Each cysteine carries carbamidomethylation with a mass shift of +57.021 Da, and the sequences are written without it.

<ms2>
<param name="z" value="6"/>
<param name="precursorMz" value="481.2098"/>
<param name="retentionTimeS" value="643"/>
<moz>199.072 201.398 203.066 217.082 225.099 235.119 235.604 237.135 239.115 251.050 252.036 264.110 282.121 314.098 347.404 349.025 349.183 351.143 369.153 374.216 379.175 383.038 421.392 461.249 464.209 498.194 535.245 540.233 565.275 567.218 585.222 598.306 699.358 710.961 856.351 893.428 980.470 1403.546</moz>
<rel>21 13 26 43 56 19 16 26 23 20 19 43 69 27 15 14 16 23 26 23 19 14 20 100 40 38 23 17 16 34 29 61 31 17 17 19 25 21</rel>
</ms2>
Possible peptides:
1) SGHSESSDSEVHSGGSHTHSGHTHSQAR (fairly confident)
Mods: none
Elemental formula: C112H168N44O47
Precursor mass error: +1.5 ppm
Intensity explained: 66%
Bonds covered: 10 of 27
Precursor neutral mass: 2881.215 Da
Residues the ladder does not order: S1-H3, S7-H19, G21-H22, Q26-R28
Marked peaks: 374.216 y3 | 461.249 y4 | 598.306 y5 | 699.358 y6 | 893.428 y8 | 980.470 y9 | 282.121 b3 | 369.153 b4 | 498.194 b5 | 585.222 b6 | 264.110 b3-H2O | 351.143 b4-H2O | 567.218 b6-H2O | 199.072 internal-SE-H2O | 203.066 internal-SD | 217.082 internal-SE | 225.099 internal-HS | 237.135 internal-VH | 239.115 internal-HT

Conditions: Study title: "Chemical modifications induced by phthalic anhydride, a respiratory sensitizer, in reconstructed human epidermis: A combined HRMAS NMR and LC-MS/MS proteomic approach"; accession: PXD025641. Source species: Homo sapiens. The study examines how the respiratory sensitizer phthalic anhydride chemically modifies proteins in a reconstructed human epidermis model. Epidermis samples topically exposed to 13C-labelled phthalic anhydride were analysed by shotgun proteomics to find haptenated residues, alongside a control sample. The sample: material: reconstructed human epidermis; treatment: phthalic anhydride (13C). The digestion used trypsin. Instrument for these spectra: Q Exactive HF.